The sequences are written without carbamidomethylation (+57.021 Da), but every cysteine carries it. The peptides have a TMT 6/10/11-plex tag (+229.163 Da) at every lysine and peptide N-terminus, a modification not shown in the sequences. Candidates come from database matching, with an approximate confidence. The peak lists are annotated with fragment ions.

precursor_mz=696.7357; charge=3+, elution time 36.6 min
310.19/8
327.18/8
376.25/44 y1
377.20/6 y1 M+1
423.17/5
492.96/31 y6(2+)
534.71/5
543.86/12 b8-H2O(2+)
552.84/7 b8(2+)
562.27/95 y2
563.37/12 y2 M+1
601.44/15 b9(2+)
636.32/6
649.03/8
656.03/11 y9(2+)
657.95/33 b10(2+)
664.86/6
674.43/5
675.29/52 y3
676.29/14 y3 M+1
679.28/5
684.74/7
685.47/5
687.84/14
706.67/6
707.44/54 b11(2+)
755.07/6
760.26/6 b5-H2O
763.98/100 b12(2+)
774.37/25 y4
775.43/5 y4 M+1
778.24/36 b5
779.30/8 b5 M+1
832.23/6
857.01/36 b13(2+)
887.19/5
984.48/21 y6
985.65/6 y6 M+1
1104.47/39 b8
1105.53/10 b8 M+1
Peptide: QMTSTPTQPIVIWK
ID confidence: very strong
Chemical formula: C90[13C]8H160N20[15N]2O25S | Precursor error: -0.1 ppm | Intensity explained: 87% | Bonds covered: 7 of 13 | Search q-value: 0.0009 | Protein match: Lipolysis-stimulated lipoprotein receptor (LSR, Q86X29) | Residues: 114-127 | Observed mass: 2087.185 Da | Termini: one end was not made by the enzyme

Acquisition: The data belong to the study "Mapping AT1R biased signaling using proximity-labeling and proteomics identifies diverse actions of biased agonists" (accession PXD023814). This one is from Homo sapiens. Sample conditions: material: cells (streptavidin-enriched proximity-labeled proteins); genotype: doxycycline-inducible AT1R-APEX overexpression; extract: biotin-streptavidin enrichment; method: TMT multiplexed labeling, Orbitrap. Protease for the digest: trypsin. The spectra were recorded with CID fragmentation. Fragment masses are of low resolution, good to about 0.5 m/z.